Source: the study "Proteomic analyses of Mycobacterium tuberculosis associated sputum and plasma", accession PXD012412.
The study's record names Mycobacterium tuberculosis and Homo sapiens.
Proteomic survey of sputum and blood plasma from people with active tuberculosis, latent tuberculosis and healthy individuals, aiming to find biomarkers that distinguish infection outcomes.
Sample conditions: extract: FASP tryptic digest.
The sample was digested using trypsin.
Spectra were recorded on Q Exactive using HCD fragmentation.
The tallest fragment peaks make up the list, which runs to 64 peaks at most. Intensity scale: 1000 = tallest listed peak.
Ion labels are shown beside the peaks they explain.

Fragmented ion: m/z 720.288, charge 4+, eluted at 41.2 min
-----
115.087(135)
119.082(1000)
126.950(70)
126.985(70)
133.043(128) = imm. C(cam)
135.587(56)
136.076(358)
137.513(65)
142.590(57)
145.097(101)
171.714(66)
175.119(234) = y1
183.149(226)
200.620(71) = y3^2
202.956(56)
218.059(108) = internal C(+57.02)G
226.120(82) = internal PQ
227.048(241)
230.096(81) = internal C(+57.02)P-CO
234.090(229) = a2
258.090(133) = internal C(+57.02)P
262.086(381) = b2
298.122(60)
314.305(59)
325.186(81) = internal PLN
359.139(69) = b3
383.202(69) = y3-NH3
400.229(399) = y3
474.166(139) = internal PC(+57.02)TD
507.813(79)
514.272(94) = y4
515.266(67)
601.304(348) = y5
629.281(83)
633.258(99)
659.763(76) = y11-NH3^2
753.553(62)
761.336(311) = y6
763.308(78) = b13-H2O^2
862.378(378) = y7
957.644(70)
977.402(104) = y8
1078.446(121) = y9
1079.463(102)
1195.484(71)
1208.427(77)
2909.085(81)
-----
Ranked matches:
1. TC(+57.02)PLNMQHQEC(+57.02)GSPC(+57.02)TDTC(+57.02)SNPQR	high
Modified residues: carbamidomethylation on C2, carbamidomethylation on C11, carbamidomethylation on C15 and carbamidomethylation on C19 | Elemental formula: C110H176N38O43S5 | Calculated monoisotopic mass: 2877.1357 Da | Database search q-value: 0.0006 | Precursor neutral mass: 2877.123 Da | Order not fixed by the main ion series: T1-C2, L4-C15, P22-Q23